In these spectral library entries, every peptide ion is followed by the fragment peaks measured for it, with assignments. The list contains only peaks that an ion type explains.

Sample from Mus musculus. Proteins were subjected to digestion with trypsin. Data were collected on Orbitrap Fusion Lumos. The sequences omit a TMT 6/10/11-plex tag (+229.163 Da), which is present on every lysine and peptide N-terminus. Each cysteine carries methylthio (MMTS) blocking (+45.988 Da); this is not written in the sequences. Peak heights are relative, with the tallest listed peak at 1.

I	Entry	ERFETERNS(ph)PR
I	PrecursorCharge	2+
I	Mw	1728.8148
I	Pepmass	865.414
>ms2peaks
816.4256|1.000 prec-H3PO4^2
272.1716|0.126 y2
680.8439|0.086 b9-H3PO4^2
774.4033|0.058 b4-NH3
1021.5142|0.050 b6
856.9014|0.050 prec-NH3^2
791.4249|0.043 b4
515.3138|0.032 b2
637.3236|0.032 b8-H2O^2
1360.6781|0.031 b9-H3PO4
646.3329|0.029 b8^2
175.1187|0.027 y1
856.4086|0.024 prec-H2O^2
230.1700|0.024 intact tag
341.1931|0.023 y3-H3PO4
589.3116|0.022 b7^2
993.5197|0.021 a6
359.2125|0.019 b1
729.3688|0.018 b10-H3PO4^2
455.2360|0.017 y4-H3PO4
611.3369|0.017 y5-H3PO4
841.4276|0.015 y7-H3PO4
Confidence: confident, 99%

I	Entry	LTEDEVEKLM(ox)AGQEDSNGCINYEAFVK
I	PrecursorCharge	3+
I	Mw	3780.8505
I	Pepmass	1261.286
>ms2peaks
230.1701|1.000 intact tag
376.2759|0.770 y1
693.4505|0.426 y4
622.4132|0.420 y3
475.3445|0.411 y2
822.4925|0.285 y5
688.3720|0.162 b4
343.2544|0.153 b1
1099.5984|0.138 y7
701.8948|0.125 b8^2
817.4158|0.115 b5
758.4392|0.100 b9^2
1212.6862|0.088 y8
120.0806|0.081 imm F
102.0549|0.081 imm E
315.2590|0.081 a1
985.5568|0.077 y6
916.4844|0.070 b6
Confidence: confident, 99%